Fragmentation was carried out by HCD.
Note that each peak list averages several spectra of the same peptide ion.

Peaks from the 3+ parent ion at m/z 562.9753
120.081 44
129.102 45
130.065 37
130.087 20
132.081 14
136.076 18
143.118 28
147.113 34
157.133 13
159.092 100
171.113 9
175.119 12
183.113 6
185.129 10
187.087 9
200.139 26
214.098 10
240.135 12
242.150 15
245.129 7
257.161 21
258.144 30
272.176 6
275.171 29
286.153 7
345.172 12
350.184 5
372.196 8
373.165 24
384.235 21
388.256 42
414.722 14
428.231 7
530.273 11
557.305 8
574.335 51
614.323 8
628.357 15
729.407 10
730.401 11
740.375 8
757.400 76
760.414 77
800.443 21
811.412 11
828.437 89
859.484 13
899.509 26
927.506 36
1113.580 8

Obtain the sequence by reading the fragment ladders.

The precursor ion (m/z 562.9753, charge 3+) has a neutral mass of 1685.904 Da.

Reading the y ions from the C-terminus, with water plus a proton (19.018) as the start:
y1 147.113: +128.095 = K
y2 275.171: +128.058 = Q
y3 388.256: +113.085 = L/I
y4 574.335: +186.079 = W
y5 760.414: +186.079 = W
y6 859.484: +99.070 = V
Difference between MH+ and the last y ion: 827.43 = an unassigned stretch

The b ladder begins at 1.007 (a proton) and is read from the N-terminus:
b(n) 384.235: +383.228 = an unassigned stretch
b(n) 628.357: +244.122 = a gap that could be F + P, or L/I + M
b(n) 757.400: +129.043 = E
b(n) 828.437: +71.037 = A
b(n) 927.506: +99.069 = V
b(n) 1113.580: +186.074 = W

That gives <gap 383.228><gap 244.122>EAVWWLQK; these steps do not settle the rest. Leu and Ile weigh the same, so both are written L.

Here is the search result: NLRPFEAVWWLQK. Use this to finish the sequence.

383.228 Da is NLR, whose residues add up to 383.228.
244.122 Da is PF, whose residues add up to 244.121.
Calculated mass 1685.904 Da; observed 1685.904 Da.

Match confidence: 99%
Annotation:
imm F 120.081
y1-H2O 129.102
y1-NH3 130.087
int AV-CO 143.118
y1 147.113
imm W 159.092
int AV 171.113
a2 200.139
int LQ 242.150
int PF 245.129
y2-H2O 257.161
y2-NH3 258.144
y2 275.171
int VW 286.153
int WW-CO 345.172
y5-NH3++ 372.196
int WW 373.165
b3 384.235
y3 388.256
b7++ 414.722
int WLQ 428.231
int RPFE 530.273
y4 574.335
b5 628.357
a6 729.407
y11++ 730.401
b6-NH3 740.375
b6 757.400
y5 760.414
a7 800.443
b7-NH3 811.412
b7 828.437
y6 859.484
a8 899.509
b8 927.506
b9 1113.580